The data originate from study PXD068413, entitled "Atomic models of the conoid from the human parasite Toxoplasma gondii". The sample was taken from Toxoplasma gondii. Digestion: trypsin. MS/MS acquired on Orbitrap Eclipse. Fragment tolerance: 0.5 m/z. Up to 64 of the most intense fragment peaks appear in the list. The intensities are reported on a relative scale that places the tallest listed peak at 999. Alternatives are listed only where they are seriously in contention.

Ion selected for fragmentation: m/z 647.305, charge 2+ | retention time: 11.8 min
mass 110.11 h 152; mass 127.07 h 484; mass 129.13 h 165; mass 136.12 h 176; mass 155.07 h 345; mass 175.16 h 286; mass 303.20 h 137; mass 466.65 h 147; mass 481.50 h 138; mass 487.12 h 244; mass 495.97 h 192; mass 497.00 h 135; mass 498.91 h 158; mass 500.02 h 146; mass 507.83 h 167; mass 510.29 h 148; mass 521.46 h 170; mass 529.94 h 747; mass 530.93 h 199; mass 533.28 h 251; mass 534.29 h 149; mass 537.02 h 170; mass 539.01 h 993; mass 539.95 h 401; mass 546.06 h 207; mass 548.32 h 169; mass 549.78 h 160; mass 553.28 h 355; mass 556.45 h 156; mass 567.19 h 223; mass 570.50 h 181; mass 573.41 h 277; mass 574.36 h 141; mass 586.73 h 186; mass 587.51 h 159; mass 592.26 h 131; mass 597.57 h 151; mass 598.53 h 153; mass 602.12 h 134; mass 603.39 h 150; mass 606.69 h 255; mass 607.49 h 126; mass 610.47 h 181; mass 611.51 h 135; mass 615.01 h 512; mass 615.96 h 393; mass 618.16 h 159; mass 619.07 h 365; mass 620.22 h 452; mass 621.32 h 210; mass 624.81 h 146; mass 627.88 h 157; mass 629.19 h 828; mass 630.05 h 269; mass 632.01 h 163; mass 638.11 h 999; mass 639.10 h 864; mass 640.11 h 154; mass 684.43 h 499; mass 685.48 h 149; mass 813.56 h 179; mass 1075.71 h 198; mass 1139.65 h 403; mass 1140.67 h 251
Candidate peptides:
1. GPPTQEPGAM[+15.9949]HR - very strong, 99%
Mods: oxidation on M10 | Chemical formula: C53H84N18O18S | Calculated mass: 1292.5932 Da | Matched intensity: 26% | Protein: Ubiquitin-conjugating enzyme subfamily protein (TGME49_251640, S8G125) | Measured neutral mass: 1292.595 Da | Order taken from the database: P3-Q5, P7-H11
Fragment ions:
ion	m/z
y1	175.16
y6	684.43
y7	813.56
y10	1139.65
y10^2	570.50
y11^2	619.07
b2	155.07
b5	481.50
b6-18	592.26
a2	127.07
prec-18^2	638.11
imm H	110.11
y6 M+1	685.48
y10 M+1	1140.67